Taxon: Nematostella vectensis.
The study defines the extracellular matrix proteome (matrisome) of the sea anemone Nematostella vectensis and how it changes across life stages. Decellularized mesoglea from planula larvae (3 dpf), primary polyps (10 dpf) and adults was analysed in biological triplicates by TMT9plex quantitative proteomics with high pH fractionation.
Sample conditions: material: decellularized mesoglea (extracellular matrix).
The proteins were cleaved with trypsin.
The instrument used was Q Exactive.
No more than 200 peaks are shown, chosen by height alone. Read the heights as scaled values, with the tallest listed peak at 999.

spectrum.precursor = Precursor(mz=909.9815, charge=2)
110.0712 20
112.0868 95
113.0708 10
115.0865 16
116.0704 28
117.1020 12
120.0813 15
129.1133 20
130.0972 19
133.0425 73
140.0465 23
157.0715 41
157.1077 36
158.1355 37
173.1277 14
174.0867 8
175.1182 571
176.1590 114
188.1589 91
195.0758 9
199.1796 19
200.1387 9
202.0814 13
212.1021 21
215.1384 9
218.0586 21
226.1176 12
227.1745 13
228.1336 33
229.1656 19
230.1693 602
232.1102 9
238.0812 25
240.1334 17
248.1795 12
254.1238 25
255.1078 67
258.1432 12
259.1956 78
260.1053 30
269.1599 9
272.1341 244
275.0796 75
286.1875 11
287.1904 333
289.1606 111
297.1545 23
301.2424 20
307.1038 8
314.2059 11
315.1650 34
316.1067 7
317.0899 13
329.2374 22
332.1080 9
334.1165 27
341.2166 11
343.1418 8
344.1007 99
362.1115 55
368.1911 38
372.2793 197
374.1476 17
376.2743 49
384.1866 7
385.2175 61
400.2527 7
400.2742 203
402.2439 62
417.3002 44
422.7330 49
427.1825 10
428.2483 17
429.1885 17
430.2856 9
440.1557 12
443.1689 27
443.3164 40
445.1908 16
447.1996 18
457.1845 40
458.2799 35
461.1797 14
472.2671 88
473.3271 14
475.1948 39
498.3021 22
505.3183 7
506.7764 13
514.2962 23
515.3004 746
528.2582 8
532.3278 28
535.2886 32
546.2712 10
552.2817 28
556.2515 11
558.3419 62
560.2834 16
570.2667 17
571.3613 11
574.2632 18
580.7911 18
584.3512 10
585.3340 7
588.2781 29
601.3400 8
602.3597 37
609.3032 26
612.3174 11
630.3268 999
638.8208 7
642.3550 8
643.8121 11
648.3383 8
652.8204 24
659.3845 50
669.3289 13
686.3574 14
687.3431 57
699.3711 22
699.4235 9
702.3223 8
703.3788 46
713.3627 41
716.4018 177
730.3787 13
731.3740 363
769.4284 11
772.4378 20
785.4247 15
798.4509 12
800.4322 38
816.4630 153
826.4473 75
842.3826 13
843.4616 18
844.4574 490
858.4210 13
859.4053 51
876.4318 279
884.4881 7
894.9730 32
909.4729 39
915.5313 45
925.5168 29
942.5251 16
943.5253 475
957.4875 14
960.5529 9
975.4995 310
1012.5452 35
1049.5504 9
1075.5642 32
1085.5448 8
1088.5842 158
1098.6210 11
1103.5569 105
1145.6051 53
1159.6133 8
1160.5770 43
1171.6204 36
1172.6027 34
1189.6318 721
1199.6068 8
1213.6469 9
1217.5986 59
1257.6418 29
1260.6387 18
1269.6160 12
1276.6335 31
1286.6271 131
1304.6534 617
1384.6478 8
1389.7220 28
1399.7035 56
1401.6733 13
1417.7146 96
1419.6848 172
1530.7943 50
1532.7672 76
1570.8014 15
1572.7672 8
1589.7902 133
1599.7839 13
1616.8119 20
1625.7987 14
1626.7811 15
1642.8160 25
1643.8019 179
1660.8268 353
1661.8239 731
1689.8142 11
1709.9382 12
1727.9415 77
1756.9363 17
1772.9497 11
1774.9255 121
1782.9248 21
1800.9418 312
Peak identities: 175.1182 (y1 +R), 289.1606 (y2 +N), 402.2439 (y3 +I), 602.3597 (y5 +SL), 659.3845 (y6 +G), 716.4018 (y7 +G), 876.4318 (y8 +C[Carbamidomethyl]), 975.4995 (y9 +V), 1088.5842 (y10 +I), 1189.6318 (y11 +T), 1419.6848 (y13 +DD), 1532.7672 (y14 +L), 287.1904 (b1 +[TMT6plex]-G), 400.2742 (b2 +L), 515.3004 (b3 +D), 630.3268 (b4 +D), 731.3740 (b5 +T), 844.4574 (b6 +I), 943.5253 (b7 +V), 1103.5569 (b8 +C[Carbamidomethyl]), 1160.5770 (b9 +G), 1217.5986 (b10 +G), 1417.7146 (b12 +SL), 1530.7943 (b13 +I), 157.1077 (y1-H2O), 272.1341 (y2-NH3), 385.2175 (y3-NH3), 498.3021 (y4-NH3), 584.3512 (y5-H2O), 585.3340 (y5-NH3), 642.3550 (y6-NH3), 699.3711 (y7-NH3), 858.4210 (y8-H2O), 859.4053 (y8-NH3), 957.4875 (y9-H2O), 1171.6204 (y11-H2O), 1172.6027 (y11-NH3), 1401.6733 (y13-H2O), 612.3174 (b4-H2O), 713.3627 (b5-H2O), 826.4473 (b6-H2O), 925.5168 (b7-H2O), 1085.5448 (b8-H2O), 1286.6271 (b11-H2O), 1399.7035 (b12-H2O), 259.1956 (a1), 372.2793 (a2), 703.3788 (a5), 816.4630 (a6), 915.5313 (a7), 1075.5642 (a8), 1389.7220 (a12), 199.1796 (LI-CO internal), 200.1387 (IN-CO internal), 202.0814 (GGS internal), 215.1384 (TI internal), 218.0586 (C[Carbamidomethyl]G internal), 227.1745 (LI internal), 228.1336 (IN internal), 232.1102 (VC[Carbamidomethyl]-CO internal), 240.1334 (GSL-H2O internal), 258.1432 (GSL internal), 260.1053 (VC[Carbamidomethyl] internal), 275.0796 (C[Carbamidomethyl]GG internal), 314.2059 (TIV internal), 315.1650 (GGSL internal), 332.1080 (DDT internal), 341.2166 (LIN internal), 362.1115 (C[Carbamidomethyl]GGS internal), 374.1476 (VC[Carbamidomethyl]GG internal), 428.2483 (SLIN internal), 445.1908 (LDDT internal), 112.0868 (immonium R-NH3), 129.1133 (immonium R), 133.0425 (immonium C(cam)), 230.1693 (intact tag)
Possible sequences:
- [TMT6plex]-GLDDTIVC[Carbamidomethyl]GGSLINR, 0.99
Modifications: a TMT 6/10/11-plex tag on the N-terminus and carbamidomethylation on C8; Calculated monoisotopic mass: 1817.9508 Da; Intensity explained: 65%; Bonds covered: 13 of 14; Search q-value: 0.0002; Protein match: Peptidase S1 domain-containing protein (NEMVEDRAFT_v1g85993, A7RLC0); Protein positions: 30-44; Organism: Nematostella vectensis; Measured neutral mass: 1817.948 Da; Stretches of unproven order: S11-L12